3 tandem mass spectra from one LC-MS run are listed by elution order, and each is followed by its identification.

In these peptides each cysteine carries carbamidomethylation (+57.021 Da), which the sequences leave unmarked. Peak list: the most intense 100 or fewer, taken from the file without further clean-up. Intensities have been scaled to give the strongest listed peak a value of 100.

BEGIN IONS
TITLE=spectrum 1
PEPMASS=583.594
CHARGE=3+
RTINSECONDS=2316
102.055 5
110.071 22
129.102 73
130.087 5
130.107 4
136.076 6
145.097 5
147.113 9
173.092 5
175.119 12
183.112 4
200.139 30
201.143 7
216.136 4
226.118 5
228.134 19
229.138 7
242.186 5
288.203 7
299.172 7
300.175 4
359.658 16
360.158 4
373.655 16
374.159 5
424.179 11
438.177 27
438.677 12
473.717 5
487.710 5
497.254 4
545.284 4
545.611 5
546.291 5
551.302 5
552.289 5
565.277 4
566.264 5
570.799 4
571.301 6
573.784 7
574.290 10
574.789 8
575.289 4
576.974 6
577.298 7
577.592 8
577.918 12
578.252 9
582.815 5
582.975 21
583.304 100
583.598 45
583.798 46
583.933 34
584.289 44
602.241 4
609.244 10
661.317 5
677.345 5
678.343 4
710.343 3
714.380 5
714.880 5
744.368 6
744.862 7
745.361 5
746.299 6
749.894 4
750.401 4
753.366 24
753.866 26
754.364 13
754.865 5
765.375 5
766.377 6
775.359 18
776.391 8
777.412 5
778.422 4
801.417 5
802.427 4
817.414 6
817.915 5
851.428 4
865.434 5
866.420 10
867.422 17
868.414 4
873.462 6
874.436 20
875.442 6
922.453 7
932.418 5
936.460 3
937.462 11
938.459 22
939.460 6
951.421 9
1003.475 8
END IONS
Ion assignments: y1 +R at 175.119 | y2 +L at 288.203 | y4 +EE at 546.291 | y5 +D at 661.317 | y6 +N at 775.359 | y7 +V at 874.436 | y8 +E at 1003.475 | b4 at 609.244 | b5 +H at 746.299 | b5^2 at 373.655 | b6^2 +E at 438.177 | b7^2 +V at 487.710 | b9^2 +ND at 602.241 | prec-H2O^3 at 577.592 | prec-NH3^3 at 577.918 | immonium E at 102.055 | immonium H at 110.071 | immonium Y at 136.076 | b5^2 iso1 at 374.159 | b6^2 iso1 at 438.677 | prec-NH3^3 iso1 at 578.252 | y7 iso1 at 875.442
Putative peptide: REYCHEVNDEELR 0.99
Precursor neutral mass: 1747.760 Da

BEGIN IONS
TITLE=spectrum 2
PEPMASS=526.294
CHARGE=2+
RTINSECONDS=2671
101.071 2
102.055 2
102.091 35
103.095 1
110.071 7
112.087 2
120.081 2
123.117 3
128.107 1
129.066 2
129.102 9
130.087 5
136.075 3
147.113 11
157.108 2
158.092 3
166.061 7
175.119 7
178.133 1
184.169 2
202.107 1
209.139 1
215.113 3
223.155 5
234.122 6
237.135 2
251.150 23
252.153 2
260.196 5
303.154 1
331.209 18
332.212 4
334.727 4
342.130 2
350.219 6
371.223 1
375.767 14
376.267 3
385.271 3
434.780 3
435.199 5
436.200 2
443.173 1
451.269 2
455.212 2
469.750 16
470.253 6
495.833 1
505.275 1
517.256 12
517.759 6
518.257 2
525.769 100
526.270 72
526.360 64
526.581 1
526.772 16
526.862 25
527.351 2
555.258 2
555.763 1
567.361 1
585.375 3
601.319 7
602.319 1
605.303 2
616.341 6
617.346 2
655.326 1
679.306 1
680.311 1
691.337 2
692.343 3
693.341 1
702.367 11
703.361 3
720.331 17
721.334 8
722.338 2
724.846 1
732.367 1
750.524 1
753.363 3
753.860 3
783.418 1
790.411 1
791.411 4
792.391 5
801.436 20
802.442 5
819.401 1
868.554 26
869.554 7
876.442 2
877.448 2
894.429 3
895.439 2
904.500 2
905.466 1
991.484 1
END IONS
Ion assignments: y1 +K at 147.113 | y2 +I at 260.196 | y5 +PDE at 601.319 | y6 +T at 702.367 | y7 +V at 801.436 | y8^2 +H at 469.750 | b2 +LH at 251.150 | b3 +V at 350.219 | b4 +T at 451.269 | b7 +PDE at 792.391 | b8 +I at 905.466 | y1-H2O at 129.102 | y1-NH3 at 130.087 | y7-H2O at 783.418 | a2 at 223.155 | PDE internal at 342.130 | TPDE internal at 443.173 | PDEI internal at 455.212 | immonium E at 102.055 | immonium H at 110.071 | b2 iso1 at 252.153 | y8^2 iso1 at 470.253 | y5 iso1 at 602.319 | y7 iso1 at 802.442
Putative peptide: LHVTPDEIK 0.99
Precursor neutral mass: 1050.573 Da
Likely also present: RYDLGDVGR (2+, m/z 525.77): y1 at 175.119 | y3 at 331.209 | b3 at 435.199 | b5 at 605.303 | y6 at 616.341 | b6 at 720.331 | b7 at 819.401 | y8 at 894.429

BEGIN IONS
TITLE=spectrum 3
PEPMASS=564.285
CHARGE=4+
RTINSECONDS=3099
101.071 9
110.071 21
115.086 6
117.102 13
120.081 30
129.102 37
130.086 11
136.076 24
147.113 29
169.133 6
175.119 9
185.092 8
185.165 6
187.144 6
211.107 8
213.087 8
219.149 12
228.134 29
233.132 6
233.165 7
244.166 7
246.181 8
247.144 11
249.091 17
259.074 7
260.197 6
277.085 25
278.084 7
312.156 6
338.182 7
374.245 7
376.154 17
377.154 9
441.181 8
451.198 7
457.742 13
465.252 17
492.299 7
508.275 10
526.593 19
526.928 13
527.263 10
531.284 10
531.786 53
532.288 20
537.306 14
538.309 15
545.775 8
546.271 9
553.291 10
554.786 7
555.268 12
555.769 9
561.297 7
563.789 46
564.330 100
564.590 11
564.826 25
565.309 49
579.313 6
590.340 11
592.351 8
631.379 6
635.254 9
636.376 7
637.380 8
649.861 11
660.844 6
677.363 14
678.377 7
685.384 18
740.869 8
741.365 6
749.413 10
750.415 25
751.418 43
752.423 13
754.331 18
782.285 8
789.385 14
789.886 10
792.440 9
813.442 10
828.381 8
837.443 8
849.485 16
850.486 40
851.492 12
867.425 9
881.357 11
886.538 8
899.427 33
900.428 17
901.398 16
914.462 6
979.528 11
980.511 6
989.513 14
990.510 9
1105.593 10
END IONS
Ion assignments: y1 +K at 147.113 | y2 +V at 246.181 | y5 +KQE at 631.379 | y9 at 1105.593 | y11^2 +NT at 660.844 | y13^2 +PC at 789.385 | y13^3 at 526.593 | b7 at 677.363 | y1-H2O at 129.102 | y1-NH3 at 130.086 | b14-NH3^2 at 754.331 | b16-H2O^2 at 867.425 | immonium Q at 101.071 | immonium F at 120.081 | immonium Y at 136.076 | y13^3 iso1 at 526.928 | y13^3 iso2 at 527.263 | y13^2 iso1 at 789.886
Putative peptide: KVGFSASPCNTPDYVKQEVK 0.90
Precursor neutral mass: 2253.111 Da
Likely also present: M[Oxidation]EVNVYNIK (2+, m/z 563.28): y2 at 260.197 | b2 at 277.085 | b3 at 376.154 | y4 at 537.306 | y5 at 636.376 | y6 at 750.415 | y7 at 849.485

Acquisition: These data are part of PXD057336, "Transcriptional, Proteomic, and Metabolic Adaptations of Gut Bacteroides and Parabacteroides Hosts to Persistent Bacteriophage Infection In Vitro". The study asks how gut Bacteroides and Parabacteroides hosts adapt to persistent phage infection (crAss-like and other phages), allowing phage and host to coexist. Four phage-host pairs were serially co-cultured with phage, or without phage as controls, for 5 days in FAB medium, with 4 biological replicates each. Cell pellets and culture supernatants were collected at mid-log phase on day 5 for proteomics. Protein digestion was performed with trypsin. Acquisition: HCD on Orbitrap Exploris 480.